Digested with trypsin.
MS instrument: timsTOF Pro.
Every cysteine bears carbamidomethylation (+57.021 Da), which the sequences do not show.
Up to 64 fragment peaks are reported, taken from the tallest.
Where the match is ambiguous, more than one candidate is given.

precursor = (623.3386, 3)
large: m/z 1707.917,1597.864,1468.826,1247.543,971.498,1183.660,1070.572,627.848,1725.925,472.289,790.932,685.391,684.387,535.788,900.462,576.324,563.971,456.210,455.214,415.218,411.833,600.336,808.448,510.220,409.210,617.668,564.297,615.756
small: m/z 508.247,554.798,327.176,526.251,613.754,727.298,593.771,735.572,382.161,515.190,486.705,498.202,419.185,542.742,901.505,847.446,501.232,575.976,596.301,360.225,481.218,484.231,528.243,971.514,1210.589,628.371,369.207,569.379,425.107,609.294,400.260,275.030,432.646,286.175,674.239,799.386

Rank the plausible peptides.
{"AAQETLAIVAYHQPVTR": "firm"}

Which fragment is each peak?
286.18 (int. TLA), 369.21 (y6++), 415.22 (int. ETLA), 472.29 (y4), 501.23 (b5), 535.79 (y9++), 575.98 (y15+++), 596.30 (b6-H2O), 600.34 (y5), 617.67 (precursor-NH3+++), 627.85 (y11++), 684.39 (y12++), 790.93 (y14-NH3++), 847.45 (b16++), 900.46 (y7), 971.50 (y8), 1070.57 (y9), 1183.66 (y10), 1468.83 (y13), 1597.86 (y14), 1707.92 (y15-H2O), 1725.93 (y15)